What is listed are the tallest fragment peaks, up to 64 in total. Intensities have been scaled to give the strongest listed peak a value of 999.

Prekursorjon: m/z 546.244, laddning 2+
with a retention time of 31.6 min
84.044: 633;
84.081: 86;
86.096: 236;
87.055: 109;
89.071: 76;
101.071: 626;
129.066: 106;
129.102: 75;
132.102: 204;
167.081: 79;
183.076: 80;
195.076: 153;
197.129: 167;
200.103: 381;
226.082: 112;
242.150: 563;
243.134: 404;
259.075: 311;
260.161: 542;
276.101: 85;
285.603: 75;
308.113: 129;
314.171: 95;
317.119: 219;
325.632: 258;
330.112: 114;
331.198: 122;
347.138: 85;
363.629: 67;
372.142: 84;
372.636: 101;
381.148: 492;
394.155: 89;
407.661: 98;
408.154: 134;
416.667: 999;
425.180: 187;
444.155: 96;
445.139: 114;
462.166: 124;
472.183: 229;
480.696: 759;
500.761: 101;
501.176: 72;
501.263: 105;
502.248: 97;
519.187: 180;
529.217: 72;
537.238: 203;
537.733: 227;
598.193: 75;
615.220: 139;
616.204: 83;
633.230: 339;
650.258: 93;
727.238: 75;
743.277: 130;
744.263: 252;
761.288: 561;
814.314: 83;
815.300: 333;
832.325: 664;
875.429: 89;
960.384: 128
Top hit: QM(+15.99)ADGNQAQL
How sure: 0.99
Other possibilities: none
Monoisotopic mass: 1090.4713 Da; Share of listed intensity explained: 60%; Cleavages seen: 8 of 9; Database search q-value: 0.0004; From protein: Polypyrimidine tract-binding protein 1 (PTBP1, P26599); Residues: 406-415; Species: Homo sapiens; Observed mass: 1090.473 Da; Order taken from the database: Q1-M2
Fragment matches:
  84.044 immonium Q-17
  86.096 immonium L/I
  87.055 immonium N
  101.071 a1
  132.102 y1
  200.103 QA internal
  242.150 y2-18
  243.134 y2-17
  259.075 b2-17
  260.161 y2
  276.101 b2
  314.171 y3-17
  330.112 b3-17
  331.198 y3
  347.138 b3
  444.155 b4-18
  445.139 b4-17
  462.166 b4
  501.176 b5-18
  519.187 b5
  537.238 precursor-18^2
  537.733 precursor-17^2
  615.220 b6-18
  616.204 b6-17
  633.230 b6
  743.277 b7-18
  744.263 b7-17
  761.288 b7
  814.314 b8-18
  815.300 b8-17
  832.325 b8
  960.384 b9

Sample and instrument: Source species: Homo sapiens. Experimental condition: run type: fraction series; strain: SK-N-MC expressing HLA-A*02:01; material: cells; health: Ewing sarcoma; treatment: interferon gamma; dose: 100 IU/mL; time: 24 h; extract: HLA class I peptides (bb7.2 immunoprecipitation); fraction: 10. No enzymatic digestion preceded the measurement of these peptides. Mass spectrometer Orbitrap Fusion, fragmentation HCD.